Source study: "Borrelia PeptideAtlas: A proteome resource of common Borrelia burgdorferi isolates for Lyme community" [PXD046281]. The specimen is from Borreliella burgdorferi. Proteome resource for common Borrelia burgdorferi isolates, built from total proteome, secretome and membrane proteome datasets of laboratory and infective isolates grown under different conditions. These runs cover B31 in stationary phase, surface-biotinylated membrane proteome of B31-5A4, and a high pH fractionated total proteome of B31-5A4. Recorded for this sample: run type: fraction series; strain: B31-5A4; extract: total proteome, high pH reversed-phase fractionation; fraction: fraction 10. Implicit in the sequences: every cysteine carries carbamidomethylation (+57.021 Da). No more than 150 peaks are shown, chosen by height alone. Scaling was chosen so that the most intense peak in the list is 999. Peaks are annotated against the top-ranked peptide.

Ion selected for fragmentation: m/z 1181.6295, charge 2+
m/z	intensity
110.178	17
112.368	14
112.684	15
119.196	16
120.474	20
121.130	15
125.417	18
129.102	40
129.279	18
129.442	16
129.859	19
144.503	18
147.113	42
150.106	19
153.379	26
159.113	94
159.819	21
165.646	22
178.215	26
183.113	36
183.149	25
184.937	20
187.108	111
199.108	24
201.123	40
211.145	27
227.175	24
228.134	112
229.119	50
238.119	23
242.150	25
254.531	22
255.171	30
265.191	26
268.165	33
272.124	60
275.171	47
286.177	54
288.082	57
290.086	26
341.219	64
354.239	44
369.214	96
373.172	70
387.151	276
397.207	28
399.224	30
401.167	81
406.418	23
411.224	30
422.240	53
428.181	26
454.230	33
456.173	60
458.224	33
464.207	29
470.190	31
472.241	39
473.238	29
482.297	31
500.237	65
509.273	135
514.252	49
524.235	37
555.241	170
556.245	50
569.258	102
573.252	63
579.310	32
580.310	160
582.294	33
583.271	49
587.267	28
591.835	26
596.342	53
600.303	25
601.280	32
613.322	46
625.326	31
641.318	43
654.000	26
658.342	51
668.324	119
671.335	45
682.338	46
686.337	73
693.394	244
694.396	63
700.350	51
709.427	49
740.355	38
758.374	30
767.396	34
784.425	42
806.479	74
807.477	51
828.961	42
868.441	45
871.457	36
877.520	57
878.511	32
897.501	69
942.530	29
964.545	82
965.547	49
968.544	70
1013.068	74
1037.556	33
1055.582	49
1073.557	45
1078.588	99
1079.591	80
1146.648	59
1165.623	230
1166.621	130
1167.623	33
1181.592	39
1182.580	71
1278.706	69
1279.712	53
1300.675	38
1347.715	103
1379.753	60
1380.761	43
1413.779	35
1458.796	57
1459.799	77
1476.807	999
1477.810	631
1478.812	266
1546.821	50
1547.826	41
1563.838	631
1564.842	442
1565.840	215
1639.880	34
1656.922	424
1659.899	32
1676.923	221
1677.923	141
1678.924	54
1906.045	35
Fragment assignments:
| m/z | ion |
|---|---|
| 147.113 | y_1 |
| 275.171 | y_3 |
| 422.240 | y_4 |
| 509.273 | y_5 |
| 580.310 | y_6 |
| 693.394 | y_7 |
| 806.479 | y_8 |
| 877.520 | y_9 |
| 964.545 | y_10 |
| 1078.588 | y_11 |
| 1165.623 | y_12 |
| 1278.706 | y_13 |
| 1379.753 | y_14 |
| 1476.807 | y_15 |
| 1563.838 | y_16 |
| 1676.923 | y_17 |
| 187.108 | b_2 |
| 286.177 | b_3 |
| 458.224 | b_5 |
| 573.252 | b_6 |
| 686.337 | b_7 |
| 129.102 | y_1-H2O |
| 201.123 | y_2-NH3 |
| 1458.796 | y_15-H2O |
| 1546.821 | y_16-NH3 |
| 1659.899 | y_17-NH3 |
| 268.165 | b_3-H2O |
| 555.241 | b_6-H2O |
| 668.324 | b_7-H2O |
| 868.441 | b_9-H2O |
| 159.113 | a_2 |
| 658.342 | a_7 |
| 199.108 | internal-PT |
| 227.175 | internal-LL |
| 229.119 | internal-DL |
| 272.124 | internal-VGN[Deamidated] |
| 288.082 | internal-GN[Deamidated]D |
| 387.151 | internal-VGN[Deamidated]D |
| 399.224 | internal-LSPT |
| 401.167 | internal-GN[Deamidated]DL |
| 600.303 | internal-PTLSNS |
| 556.245 | b_6-H2O 13C |
| 694.396 | y_7 13C |
| 807.477 | y_8 13C |
| 878.511 | y_9 13C |
| 965.547 | y_10 13C |
| 1079.591 | y_11 13C |
| 1166.621 | y_12 13C |
| 1167.623 | y_12 13C2 |
| 1279.712 | y_13 13C |
| 1380.761 | y_14 13C |
| 1459.799 | y_15-H2O 13C |
| 1477.810 | y_15 13C |
| 1478.812 | y_15 13C2 |
| 1547.826 | y_16-NH3 13C |
| 1564.842 | y_16 13C |
| 1565.840 | y_16 13C2 |
| 1677.923 | y_17 13C |
| 1678.924 | y_17 13C2 |
Possible sequences:
#1 SVVGN[Deamidated]DLLSPTLSNSAILASFGAK (prob. 99%)
Theoretical neutral mass: 2361.2428 Da
Matched intensity: 67%
Bond coverage: 20 of 23
Measured neutral mass: 2361.244 Da